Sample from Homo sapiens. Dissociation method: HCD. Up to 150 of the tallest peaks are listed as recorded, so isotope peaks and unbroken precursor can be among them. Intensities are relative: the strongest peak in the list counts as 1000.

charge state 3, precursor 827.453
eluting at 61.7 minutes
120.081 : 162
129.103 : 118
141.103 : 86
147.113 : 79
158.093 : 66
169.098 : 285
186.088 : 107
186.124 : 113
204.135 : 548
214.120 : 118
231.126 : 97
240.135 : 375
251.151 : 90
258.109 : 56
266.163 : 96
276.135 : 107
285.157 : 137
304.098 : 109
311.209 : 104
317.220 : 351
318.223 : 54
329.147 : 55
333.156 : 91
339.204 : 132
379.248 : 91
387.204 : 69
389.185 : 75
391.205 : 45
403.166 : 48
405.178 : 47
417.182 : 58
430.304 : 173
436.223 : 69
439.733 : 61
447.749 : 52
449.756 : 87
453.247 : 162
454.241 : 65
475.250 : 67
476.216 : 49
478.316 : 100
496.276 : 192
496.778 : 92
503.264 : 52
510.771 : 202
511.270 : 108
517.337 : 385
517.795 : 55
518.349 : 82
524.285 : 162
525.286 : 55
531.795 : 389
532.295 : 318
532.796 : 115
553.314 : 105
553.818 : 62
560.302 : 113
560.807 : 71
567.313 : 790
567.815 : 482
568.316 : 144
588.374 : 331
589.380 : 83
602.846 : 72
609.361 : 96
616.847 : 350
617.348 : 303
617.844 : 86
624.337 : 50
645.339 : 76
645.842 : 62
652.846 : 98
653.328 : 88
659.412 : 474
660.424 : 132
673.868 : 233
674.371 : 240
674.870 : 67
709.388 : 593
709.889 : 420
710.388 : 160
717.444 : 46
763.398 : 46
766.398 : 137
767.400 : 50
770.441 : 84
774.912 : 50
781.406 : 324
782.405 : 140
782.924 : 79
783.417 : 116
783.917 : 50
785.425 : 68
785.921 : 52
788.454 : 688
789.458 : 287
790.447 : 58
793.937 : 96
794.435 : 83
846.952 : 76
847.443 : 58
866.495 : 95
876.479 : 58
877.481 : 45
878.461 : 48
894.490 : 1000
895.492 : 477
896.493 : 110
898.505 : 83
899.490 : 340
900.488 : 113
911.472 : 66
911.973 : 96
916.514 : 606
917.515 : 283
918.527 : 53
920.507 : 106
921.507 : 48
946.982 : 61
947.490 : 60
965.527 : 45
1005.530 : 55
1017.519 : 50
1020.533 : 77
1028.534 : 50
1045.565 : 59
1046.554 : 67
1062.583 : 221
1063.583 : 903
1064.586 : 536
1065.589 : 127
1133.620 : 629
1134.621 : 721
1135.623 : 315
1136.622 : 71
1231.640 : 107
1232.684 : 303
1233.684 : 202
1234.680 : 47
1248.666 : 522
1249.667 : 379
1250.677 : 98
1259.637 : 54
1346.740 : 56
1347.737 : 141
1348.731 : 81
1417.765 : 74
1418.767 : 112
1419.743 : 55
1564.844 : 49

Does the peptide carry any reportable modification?
None to report.

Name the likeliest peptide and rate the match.
KHLVMGDIPAAVNAFQEAASLLGK
Estimated probability: 0.99

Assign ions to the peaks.
* 894.490 = b8
* 1063.583 = y10
* 567.313 = b11²⁺
* 1134.621 = y11
* 788.454 = y8
* 1133.620 = b11
* 916.514 = y9
* 709.388 = b14²⁺
* 204.135 = y2
* 1064.586 = y10 13C
* 1248.666 = y12
* 567.815 = b11²⁺ 13C
* 895.492 = b8 13C
* 659.412 = y7
* 709.889 = b14²⁺ 13C
* 531.795 = b10²⁺
* 517.337 = y5
* 1249.667 = y12 13C
* 240.135 = internal-PAA
* 317.220 = y3
* 616.847 = b12²⁺
* 899.490 = y9-NH3
* 588.374 = y6
* 781.406 = b7
* 532.295 = b10²⁺ 13C
* 1135.623 = y11 13C
* 1232.684 = b12
* 617.348 = b12²⁺ 13C
* 789.458 = y8 13C
* 169.098 = internal-PA
* 917.515 = y9 13C
* 674.371 = y13²⁺
* 673.868 = b13²⁺
* 1062.583 = b10
* 1233.684 = b12 13C
* 496.276 = b9²⁺
* 430.304 = y4
* 453.247 = internal-PAAVN
* 120.081 = imm(F)
* 524.285 = internal-PAAVNA
* 710.388 = b14²⁺ 13C2
* 568.316 = b11²⁺ 13C2
* 1347.737 = y13
* 782.405 = b7 13C
* 285.157 = internal-AVN
* 339.204 = internal-PAAV
* 1065.589 = y10 13C2
* 214.120 = internal-VN
* 129.103 = y1-H2O
* 532.796 = b10²⁺ 13C2
* 186.124 = y2-H2O
* 900.488 = y9-NH3 13C
* 1418.767 = y14
* 896.493 = b8 13C2
* 304.098 = internal-MGD
* 186.088 = internal-NA
* 276.135 = internal-FQ
* 1231.640 = y12-NH3
* 478.316 = b4
* 1250.677 = y12 13C2
* 793.937 = y16²⁺
* 911.973 = b17²⁺ 13C
* 609.361 = b5
* 266.163 = b2
* 866.495 = a8
* 496.778 = b9²⁺ 13C
* 379.248 = b3
* 333.156 = internal-NAF
* 251.151 = internal-HL
* 449.756 = y9-H2O²⁺
* 141.103 = internal-PA-CO
* 617.844 = b12²⁺ 13C2
* 770.441 = y8-H2O
* 589.380 = y6 13C
* 794.435 = y16²⁺ 13C
* 898.505 = y9-H2O
* 1348.731 = y13 13C
* 147.113 = y1
* 782.924 = b15²⁺
* 846.952 = b16²⁺
* 1417.765 = b14
* 1136.622 = y11 13C2
* 785.425 = y16-NH3²⁺
* 1046.554 = y10-NH3
* 674.870 = y13²⁺ 13C
* 911.472 = b17²⁺
* 158.093 = internal-NA-CO
* 417.182 = internal-MGDI
* 876.479 = b8-H2O
* 258.109 = internal-QE
* 1346.740 = b13
* 329.147 = internal-QEA
* 525.286 = internal-PAAVNA 13C
* 318.223 = y3 13C
* 918.527 = y9 13C2
* 447.749 = b8²⁺
* 785.921 = y16-NH3²⁺ 13C
* 1017.519 = b20-NH3²⁺
* 1564.844 = b15
* 476.216 = internal-AFQE
* 403.166 = internal-VMGD
* 405.178 = internal-FQE
* 1234.680 = b12 13C2
* 763.398 = b7-H2O
* 391.205 = b7²⁺
* 877.481 = b8-H2O 13C

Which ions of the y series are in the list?
y1, y2, y3, y4, y5, y6, y7, y8, y9, y10, y11, y12, y13, y14 and y16.

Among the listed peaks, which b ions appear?
b2, b3, b4, b5, b7, b8, b9, b10, b11, b12, b13, b14, b15, b16 and b17.

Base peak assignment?
What appears at m/z 894.490 is b8, namely the first 8 residues (KHLVMGDI), charge 1+.

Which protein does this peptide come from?
Nuclear autoantigenic sperm protein (NASP, P49321), residues 52 to 75.